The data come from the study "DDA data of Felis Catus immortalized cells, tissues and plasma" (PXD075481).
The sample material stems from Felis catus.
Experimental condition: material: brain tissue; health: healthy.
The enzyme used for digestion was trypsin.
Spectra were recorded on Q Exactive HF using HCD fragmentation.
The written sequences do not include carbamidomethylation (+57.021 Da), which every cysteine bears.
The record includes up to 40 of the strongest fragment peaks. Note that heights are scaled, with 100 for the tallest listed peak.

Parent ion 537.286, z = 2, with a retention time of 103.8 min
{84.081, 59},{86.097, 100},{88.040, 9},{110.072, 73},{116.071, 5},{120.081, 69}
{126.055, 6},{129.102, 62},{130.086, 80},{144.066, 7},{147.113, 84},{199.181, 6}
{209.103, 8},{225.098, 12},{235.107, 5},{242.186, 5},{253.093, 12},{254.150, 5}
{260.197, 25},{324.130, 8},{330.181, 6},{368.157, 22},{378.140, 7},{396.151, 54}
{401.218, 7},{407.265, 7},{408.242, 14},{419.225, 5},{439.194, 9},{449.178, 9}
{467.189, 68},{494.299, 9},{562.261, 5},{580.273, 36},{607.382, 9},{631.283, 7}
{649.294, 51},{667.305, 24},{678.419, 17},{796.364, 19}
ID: (+42.01)-TDHALSFLK
ID confidence: almost certain
Molecular formula: C49H76N12O15 | Explained intensity: 96% | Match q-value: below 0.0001 | Measured neutral mass: 1072.557 Da
Fragment assignments:
86.097: imm L/I
147.113: y1+
130.086: y1-NH3+
110.072: imm H
120.081: imm F
467.189: b4+
129.102: y1-H2O+
84.081: imm K-NH3
396.151: b3+
649.294: b6-H2O+
580.273: b5+
260.197: y2+
667.305: b6+
368.157: a3+
796.364: b7-H2O+
678.419: y6+
408.242: y7++
225.098: int. DH-CO
253.093: int. DH
449.178: b4-H2O+
439.194: a4+
88.040: imm D
607.382: y5+
494.299: y4+
209.103: int. HA
324.130: int. DHA
144.066: b1+
407.265: y3+
378.140: b3-H2O+
562.261: b5-H2O+
116.071: a1+
235.107: int. SF
242.186: y2-H2O+